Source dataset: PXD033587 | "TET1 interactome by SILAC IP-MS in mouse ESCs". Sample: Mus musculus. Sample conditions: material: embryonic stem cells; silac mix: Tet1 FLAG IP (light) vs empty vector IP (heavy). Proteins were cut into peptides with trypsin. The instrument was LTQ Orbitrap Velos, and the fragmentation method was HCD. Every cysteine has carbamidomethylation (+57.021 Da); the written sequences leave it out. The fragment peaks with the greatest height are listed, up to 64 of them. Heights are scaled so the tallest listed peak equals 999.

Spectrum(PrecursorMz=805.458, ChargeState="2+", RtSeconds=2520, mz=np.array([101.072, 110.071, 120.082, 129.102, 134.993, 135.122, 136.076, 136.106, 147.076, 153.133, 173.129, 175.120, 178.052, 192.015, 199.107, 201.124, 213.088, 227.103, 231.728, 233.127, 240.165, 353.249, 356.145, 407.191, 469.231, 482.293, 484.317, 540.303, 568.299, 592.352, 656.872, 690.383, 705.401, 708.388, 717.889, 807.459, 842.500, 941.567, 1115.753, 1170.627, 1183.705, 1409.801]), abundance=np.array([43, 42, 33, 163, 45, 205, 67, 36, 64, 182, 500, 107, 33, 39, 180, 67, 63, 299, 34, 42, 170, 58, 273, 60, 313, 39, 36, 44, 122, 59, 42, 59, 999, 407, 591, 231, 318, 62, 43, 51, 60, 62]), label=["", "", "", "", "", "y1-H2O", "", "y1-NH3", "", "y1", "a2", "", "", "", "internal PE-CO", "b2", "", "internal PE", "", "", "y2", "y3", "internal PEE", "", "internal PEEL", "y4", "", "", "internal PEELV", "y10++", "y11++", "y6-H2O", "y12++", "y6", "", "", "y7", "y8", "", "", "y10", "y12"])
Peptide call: TVPEELVK(+6)PEELSK(+6), 98%
Explained intensity: 71% | Bonds covered: 10 of 13 | Neutral mass: 1608.901 Da | Stretches of unproven order: T1-V2, E5-L6, P9-E10